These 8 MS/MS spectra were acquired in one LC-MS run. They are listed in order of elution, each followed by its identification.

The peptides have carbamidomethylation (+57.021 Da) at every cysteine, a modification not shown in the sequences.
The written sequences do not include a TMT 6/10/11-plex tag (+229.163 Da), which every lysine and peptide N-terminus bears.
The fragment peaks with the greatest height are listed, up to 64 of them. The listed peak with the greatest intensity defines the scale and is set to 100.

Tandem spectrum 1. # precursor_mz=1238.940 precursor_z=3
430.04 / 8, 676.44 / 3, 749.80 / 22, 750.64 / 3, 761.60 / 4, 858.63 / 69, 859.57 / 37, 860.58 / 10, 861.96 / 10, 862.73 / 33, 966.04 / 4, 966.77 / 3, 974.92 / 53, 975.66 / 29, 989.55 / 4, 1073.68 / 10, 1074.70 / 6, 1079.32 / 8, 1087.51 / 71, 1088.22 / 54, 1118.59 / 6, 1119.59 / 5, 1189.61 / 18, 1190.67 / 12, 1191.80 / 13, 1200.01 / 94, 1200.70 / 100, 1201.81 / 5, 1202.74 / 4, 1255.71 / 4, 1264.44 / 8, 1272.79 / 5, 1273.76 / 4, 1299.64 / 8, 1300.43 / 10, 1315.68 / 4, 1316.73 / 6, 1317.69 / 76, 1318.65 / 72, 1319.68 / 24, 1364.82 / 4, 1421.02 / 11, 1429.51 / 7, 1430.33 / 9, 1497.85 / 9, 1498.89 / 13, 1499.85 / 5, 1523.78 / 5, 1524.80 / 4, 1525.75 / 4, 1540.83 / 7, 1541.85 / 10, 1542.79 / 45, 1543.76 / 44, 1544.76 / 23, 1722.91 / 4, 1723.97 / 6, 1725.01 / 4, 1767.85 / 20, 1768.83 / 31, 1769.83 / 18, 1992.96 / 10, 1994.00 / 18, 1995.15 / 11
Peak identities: 761.60 [y5]; 858.63 [y6 +P]; 430.04 [y6++]; 1073.68 [y8 +SQ]; 1272.79 [y10 +AQ]; 1497.85 [y12 +PQ]; 749.80 [y12++]; 1722.91 [y14 +PQ]; 861.96 [y14++]; 974.92 [y16++ +PQ]; 1087.51 [y18++ +PQ]; 1200.01 [y20++ +PQ]; 989.55 [b8]; 1118.59 [b9 +E]; 1189.61 [b10 +A]; 1317.69 [b11 +Q]; 1542.79 [b13 +PQ]; 1767.85 [b15 +PQ]; 1992.96 [b17 +PQ]; 1429.51 [b25++]; 1255.71 [y10-NH3]; 1299.64 [b11-H2O or y22++]; 859.57 [y6 isotope]; 1074.70 [y8 isotope]; 1190.67 [b10 isotope]; 1273.76 [y10 isotope]; 1318.65 [b11 isotope]; 1543.76 [b13 isotope]
Proposed peptides:
  DGGGENTEEAQPQPQPQPQPQAQSQPPSSNK, probability 0.90
PTMs: only the fixed ones | Formula: C149[13C]8H246N44[15N]2O58

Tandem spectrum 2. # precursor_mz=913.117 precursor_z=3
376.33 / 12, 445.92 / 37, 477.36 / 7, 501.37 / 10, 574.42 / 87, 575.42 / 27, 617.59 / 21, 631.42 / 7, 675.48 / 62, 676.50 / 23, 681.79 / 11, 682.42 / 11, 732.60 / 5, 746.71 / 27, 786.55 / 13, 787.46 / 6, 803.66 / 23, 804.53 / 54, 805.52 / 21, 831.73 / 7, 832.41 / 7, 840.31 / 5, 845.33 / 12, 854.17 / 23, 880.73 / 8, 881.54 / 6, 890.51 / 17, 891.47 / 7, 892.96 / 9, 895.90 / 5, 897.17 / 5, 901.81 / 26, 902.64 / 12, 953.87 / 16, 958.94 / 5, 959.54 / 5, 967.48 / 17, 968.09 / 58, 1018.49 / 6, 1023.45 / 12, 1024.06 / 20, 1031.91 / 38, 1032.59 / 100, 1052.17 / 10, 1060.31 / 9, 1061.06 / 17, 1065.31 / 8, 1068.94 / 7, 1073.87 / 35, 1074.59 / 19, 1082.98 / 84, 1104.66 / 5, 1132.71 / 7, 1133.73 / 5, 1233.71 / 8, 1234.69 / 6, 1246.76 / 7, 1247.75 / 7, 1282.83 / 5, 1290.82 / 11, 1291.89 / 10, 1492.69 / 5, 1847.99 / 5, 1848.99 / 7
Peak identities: 376.33 [y1 +K]; 477.36 [y2 +T]; 574.42 [y3 +P]; 675.48 [y4 +T]; 804.53 [y5 +E]; 1132.71 [y8 +TNL]; 1246.76 [y9 +N]; 1847.99 [y14]; 501.37 [b2 +RD]; 890.51 [b5 +CND]; 445.92 [b5++]; 1104.66 [b7 +TL]; 1233.71 [b8 +E]; 617.59 [b8++]; 681.79 [b9++ +E]; 746.71 [b10++ +E]; 803.66 [b11++ +N]; 854.17 [b12++ +T]; 967.48 [b14++ +NL]; 1031.91 [b15++ +E]; 1082.98 [b16++ +T]; 786.55 [y5-H2O]; 845.33 [b12-H2O++ or b12-NH3++]; 1023.45 [b15-H2O++ or b15-NH3++]; 1073.87 [b16-H2O++ or b16-NH3++]; 575.42 [y3 isotope]; 676.50 [y4 isotope]; 805.52 [y5 isotope]; 891.47 [b5 isotope]; 1133.73 [y8 isotope]; 1234.69 [b8 isotope]
Proposed peptides:
  RDCNDTLEEENTNLETPTK, probability 0.99
PTMs: only the fixed ones | Formula: C106[13C]8H187N29[15N]2O44S

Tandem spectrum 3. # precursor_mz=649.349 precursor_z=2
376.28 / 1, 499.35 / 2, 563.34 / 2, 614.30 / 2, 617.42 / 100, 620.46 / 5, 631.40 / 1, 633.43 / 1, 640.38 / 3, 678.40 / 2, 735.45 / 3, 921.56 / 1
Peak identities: 376.28 [y1 +K]; 620.46 [y3 +ML]; 735.45 [y4 +D]; 563.34 [b3 +M[+15.9949]AD]; 678.40 [b4 +D]; 640.38 [prec-H2O++]
Proposed peptides:
  M[+15.9949]ADDMLK, probability 0.90
PTMs: oxidation on M1 | Formula: C49[13C]8H98N10[15N]2O17S2

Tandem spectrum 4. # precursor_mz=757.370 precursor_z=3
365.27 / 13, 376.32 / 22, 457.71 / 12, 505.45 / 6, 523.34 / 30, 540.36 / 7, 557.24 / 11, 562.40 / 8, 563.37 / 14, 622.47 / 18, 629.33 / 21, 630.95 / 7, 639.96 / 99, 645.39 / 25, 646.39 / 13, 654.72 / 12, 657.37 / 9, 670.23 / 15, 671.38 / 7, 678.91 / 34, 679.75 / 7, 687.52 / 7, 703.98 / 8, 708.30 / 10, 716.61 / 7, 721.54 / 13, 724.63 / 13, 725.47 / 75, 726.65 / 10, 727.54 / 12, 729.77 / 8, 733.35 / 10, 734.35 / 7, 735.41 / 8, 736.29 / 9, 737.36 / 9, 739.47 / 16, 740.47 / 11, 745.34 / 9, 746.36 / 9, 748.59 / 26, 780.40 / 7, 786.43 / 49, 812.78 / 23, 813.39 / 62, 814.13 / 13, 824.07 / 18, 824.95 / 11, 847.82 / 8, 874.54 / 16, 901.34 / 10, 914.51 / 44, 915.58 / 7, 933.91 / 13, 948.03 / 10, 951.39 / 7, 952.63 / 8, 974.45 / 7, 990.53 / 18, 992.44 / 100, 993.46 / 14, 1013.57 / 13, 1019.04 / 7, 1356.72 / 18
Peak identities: 376.32 [y1 +K]; 523.34 [y2 +M[+15.9949]]; 622.47 [y3 +V]; 914.51 [y5 +YE]; 1013.57 [y6 +V]; 639.96 [y9++ +PPA]; 748.59 [y11++ +GC]; 563.37 [b3 +M[+15.9949]DA]; 992.44 [b7]; 629.33 [b10++ +PPA]; 1356.72 [b11 +V]; 678.91 [b11++]; 874.54 [b14++ +YEV]; 505.45 [y2-H2O]; 630.95 [y9-H2O++]; 739.47 [y11-H2O++]; 974.45 [b7-H2O]; 915.58 [y5 isotope]; 993.46 [b7 isotope]
Proposed peptides:
  M[+15.9949]DAPDGCPPAVYEVM[+15.9949]K, probability 0.99
PTMs: oxidation on M1 and oxidation on M15 | Formula: C92[13C]8H158N20[15N]2O31S3

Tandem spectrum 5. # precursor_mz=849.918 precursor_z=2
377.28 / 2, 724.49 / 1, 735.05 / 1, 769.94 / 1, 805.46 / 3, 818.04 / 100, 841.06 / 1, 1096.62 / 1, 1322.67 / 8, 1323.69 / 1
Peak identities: 1322.67 [y8]; 377.28 [b1 +M[+15.9949]]
Proposed peptides:
  M[+15.9949]PECYFYSK, probability 0.90
PTMs: oxidation on M1 | Formula: C72[13C]8H117N13[15N]2O21S2

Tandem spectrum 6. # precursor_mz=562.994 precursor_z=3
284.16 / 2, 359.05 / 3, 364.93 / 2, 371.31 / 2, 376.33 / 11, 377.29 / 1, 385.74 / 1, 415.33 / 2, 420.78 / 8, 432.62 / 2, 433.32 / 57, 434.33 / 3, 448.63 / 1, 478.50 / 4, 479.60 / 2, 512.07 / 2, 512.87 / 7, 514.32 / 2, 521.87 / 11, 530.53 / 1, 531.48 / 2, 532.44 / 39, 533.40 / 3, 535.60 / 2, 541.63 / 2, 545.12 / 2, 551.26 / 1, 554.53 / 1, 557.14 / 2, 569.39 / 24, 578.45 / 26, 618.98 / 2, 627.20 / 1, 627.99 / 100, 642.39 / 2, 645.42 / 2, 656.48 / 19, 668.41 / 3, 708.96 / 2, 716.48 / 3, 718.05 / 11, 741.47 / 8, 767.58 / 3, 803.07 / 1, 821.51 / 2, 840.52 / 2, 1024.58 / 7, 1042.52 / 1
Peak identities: 376.33 [y1 +K]; 433.32 [y2 +G]; 532.44 [y3 +V]; 645.42 [y4 +L]; 642.39 [b4]; 741.47 [b5 +V]; 840.52 [b6 +V]; 420.78 [b6++]; 478.50 [b7++ +D]; 1042.52 [b8 +S]; 521.87 [b8++]; 578.45 [b9++ +L]; 627.99 [b10++ +V]; 1024.58 [b8-H2O]; 512.87 [b8-H2O++]; 569.39 [b9-H2O++]; 618.98 [b10-H2O++]; 377.29 [y1 isotope]; 434.33 [y2 isotope]; 533.40 [y3 isotope]
Proposed peptides:
  EPGEVVDSLVGK, probability 0.99
PTMs: only the fixed ones | Formula: C69[13C]8H129N15[15N]2O24

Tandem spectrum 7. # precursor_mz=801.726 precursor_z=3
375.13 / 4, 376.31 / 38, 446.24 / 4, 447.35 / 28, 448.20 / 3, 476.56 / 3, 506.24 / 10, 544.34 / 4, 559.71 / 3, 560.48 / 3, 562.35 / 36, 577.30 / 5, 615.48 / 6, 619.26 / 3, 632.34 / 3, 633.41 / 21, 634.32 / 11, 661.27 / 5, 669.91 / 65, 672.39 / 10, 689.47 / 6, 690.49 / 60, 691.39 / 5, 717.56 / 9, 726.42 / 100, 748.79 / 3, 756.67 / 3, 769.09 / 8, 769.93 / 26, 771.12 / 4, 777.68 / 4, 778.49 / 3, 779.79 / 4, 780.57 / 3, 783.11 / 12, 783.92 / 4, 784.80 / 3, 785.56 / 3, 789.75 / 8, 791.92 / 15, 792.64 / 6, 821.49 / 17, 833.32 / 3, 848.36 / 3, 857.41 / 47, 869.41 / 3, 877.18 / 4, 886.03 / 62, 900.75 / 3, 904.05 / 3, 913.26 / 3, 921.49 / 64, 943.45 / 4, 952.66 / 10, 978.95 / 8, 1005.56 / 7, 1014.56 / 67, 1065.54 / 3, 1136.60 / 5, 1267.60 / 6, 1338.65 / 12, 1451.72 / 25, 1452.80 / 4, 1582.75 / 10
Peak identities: 376.31 [y1 +K]; 447.35 [y2 +A]; 562.35 [y3 +D]; 633.41 [y4 +A]; 690.49 [y5 +G]; 821.49 [y6 +M]; 952.66 [y7 +M]; 1065.54 [y8 +I]; 632.34 [b4]; 833.32 [b6 +SN]; 1338.65 [b11]; 669.91 [b11++]; 1451.72 [b12 +I]; 726.42 [b12++]; 1582.75 [b13 +M]; 791.92 [b13++]; 857.41 [b14++ +M]; 886.03 [b15++ +G]; 921.49 [b16++ +A]; 978.95 [b17++ +D]; 1014.56 [b18++ +A]; 544.34 [y3-H2O]; 615.48 [y4-H2O]; 672.39 [y5-H2O]; 717.56 [b12-H2O++]; 783.11 [b13-H2O++]; 1005.56 [b18-H2O++]; 448.20 [y2 isotope]; 1452.80 [b12 isotope]
Proposed peptides:
  SSLDSNSSEMAIMMGADAK, probability 0.99
PTMs: only the fixed ones | Formula: C92[13C]8H169N23[15N]2O36S3

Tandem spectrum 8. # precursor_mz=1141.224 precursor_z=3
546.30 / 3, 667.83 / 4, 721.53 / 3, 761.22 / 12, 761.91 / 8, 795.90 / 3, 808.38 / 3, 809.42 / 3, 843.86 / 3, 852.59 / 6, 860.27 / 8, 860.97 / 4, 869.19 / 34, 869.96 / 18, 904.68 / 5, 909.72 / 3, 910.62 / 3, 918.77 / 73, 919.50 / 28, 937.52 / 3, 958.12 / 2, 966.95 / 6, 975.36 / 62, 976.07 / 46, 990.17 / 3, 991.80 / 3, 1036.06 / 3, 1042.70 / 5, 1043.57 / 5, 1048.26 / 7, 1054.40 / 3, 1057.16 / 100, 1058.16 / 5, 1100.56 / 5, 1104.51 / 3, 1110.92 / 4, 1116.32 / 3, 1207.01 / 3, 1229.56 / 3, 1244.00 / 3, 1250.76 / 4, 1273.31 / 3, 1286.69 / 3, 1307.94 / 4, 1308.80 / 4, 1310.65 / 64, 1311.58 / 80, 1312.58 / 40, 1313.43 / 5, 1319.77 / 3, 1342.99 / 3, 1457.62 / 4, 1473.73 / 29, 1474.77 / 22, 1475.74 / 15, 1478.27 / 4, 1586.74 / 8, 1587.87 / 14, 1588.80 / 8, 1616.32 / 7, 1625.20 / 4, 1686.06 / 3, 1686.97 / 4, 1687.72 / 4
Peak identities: 808.38 [y6]; 1310.65 [y10]; 1473.73 [y11 +Y]; 1586.74 [y12 +L]; 852.59 [b6]; 761.22 [b12++]; 869.19 [b14++ +SE]; 918.77 [b15++ +V]; 975.36 [b16++ +L]; 1307.94 [b21++]; 919.50 [y7-NH3]; 860.27 [b14-H2O++]; 1474.77 [y11 isotope]
Proposed peptides:
  EGPIIIHTDEADSEVLYPNYQSCWSLR, probability 0.90
PTMs: only the fixed ones | Formula: C149[13C]4H230N37[15N]O49S

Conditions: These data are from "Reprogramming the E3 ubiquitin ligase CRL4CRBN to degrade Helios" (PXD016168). Source organism: Homo sapiens. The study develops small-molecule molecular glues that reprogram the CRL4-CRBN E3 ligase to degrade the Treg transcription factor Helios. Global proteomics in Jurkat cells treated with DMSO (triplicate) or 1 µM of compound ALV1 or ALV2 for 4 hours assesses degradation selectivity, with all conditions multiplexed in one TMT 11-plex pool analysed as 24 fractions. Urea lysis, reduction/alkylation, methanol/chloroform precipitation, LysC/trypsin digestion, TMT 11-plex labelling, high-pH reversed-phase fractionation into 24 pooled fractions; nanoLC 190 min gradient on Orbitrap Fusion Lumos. Recorded for this sample: run type: fraction series; strain: Jurkat; material: cells; health: T-cell acute lymphoblastic leukemia cell line; time: 4 hours; tmt channels: vehicle (DMSO) x3, ALV1 1 µM, ALV2 1 µM; fraction: 23. Digestion protease: trypsin. Instrument: Orbitrap Fusion Lumos (fragmentation by CID). The fragment scans are low resolution (about ±0.5 m/z).